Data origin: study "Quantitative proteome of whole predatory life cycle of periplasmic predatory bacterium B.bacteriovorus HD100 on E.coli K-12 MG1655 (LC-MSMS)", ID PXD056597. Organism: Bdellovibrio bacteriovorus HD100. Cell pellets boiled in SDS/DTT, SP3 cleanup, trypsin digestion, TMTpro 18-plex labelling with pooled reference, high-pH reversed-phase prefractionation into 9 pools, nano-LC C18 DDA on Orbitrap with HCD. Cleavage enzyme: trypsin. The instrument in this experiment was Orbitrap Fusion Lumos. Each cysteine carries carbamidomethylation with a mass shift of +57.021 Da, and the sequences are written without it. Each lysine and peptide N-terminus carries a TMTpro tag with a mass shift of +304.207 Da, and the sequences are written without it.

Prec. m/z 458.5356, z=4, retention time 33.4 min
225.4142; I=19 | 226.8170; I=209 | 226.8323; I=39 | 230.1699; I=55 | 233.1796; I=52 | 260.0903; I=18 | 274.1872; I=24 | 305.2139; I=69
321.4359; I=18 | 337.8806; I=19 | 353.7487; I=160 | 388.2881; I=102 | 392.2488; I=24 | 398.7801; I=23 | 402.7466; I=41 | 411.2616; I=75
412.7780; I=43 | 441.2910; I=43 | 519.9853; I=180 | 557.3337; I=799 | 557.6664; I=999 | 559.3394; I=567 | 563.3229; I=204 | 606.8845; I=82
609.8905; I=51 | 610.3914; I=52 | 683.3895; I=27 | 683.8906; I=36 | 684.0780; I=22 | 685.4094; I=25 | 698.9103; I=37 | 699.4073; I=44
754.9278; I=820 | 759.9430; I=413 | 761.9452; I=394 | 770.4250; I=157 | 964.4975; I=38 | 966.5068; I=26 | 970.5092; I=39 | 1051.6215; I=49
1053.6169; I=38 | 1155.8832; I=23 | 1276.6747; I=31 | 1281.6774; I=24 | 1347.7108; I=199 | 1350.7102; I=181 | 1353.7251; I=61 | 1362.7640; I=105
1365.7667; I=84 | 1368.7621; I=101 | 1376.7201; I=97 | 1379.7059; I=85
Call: SKGEDKVR (prob. 90%)
Mods: only the fixed ones
Formula: C61[13C]21H142N16[15N]6O23
Error: -0.6 ppm
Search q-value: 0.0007
Precursor neutral mass: 1830.113 Da
Labelled peaks:
y2	274.1872
intact tag	305.2139
y3^2	353.7487
b1	392.2488
y4-NH3^2	402.7466
y4^2	411.2616
b2^2	412.7780
b3^2	441.2910
b6^3	519.9853
b5^2	563.3229